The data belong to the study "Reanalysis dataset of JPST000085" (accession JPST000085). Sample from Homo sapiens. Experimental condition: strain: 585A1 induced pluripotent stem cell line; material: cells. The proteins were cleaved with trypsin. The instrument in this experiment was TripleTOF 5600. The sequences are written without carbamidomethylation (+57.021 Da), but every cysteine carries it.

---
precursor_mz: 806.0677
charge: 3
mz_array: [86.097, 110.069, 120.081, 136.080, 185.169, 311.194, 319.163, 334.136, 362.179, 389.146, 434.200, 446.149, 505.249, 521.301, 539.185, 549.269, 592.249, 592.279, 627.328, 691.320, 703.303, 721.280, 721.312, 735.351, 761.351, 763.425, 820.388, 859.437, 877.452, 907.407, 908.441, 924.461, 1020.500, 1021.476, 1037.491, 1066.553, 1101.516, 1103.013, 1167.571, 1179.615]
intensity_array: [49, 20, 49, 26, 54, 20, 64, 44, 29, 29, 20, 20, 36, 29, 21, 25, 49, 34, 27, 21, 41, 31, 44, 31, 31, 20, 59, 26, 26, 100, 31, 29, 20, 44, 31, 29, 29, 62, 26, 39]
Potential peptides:
* VLPSGIGHITNCFLSVEGTDGDK: strong
Modified residues: only the fixed ones
Precursor mass error: +3.0 ppm
Bonds covered: 8 of 22
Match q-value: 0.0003
From protein: Mitofusin-1 (MFN1, Q8IWA4)
Precursor neutral mass: 2415.181 Da
Order taken from the database: V1-C12, G18-T19, G21-K23
Ion assignments:
m/z 86.097: imm(L/I)
m/z 110.069: imm(H)
m/z 120.081: imm(F)
m/z 185.169: a2
m/z 319.163: y3
m/z 434.200: y4
m/z 592.249: y6
m/z 703.303: y7-H2O
m/z 721.312: y7
m/z 820.388: y8
m/z 907.407: y9
m/z 1020.500: y10
m/z 1167.571: y11